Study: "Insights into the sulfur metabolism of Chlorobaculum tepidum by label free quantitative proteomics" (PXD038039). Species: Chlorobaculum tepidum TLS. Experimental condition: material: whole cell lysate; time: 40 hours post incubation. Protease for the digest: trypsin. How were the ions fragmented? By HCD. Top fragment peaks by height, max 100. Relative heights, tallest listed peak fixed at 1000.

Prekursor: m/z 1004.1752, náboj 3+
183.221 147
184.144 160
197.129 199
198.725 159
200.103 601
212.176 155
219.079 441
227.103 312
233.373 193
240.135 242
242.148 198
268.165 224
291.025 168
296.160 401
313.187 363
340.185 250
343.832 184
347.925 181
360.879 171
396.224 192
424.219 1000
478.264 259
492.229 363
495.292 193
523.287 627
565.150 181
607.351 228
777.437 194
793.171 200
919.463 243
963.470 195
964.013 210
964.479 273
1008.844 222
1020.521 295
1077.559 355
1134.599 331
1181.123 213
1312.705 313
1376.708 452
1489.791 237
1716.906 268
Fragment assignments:
ion	m/z
y9	964.479
y10 +I	1077.559
y13 +GEL	1376.708
y14 +I	1489.791
b3 +(-18.01)-EIA	296.160
b4 +Q	424.219
b5 +V	523.287
y13-CH4SO	1312.705
a2	197.129
a3	268.165
a4	396.224
a5	495.292
IAQ internal	313.187
PEI internal	340.185
Top candidate: (-18.01)-EIAQVGTISANNDPEIGELIAEAM(+15.99)DKVGK
Conf.: 35%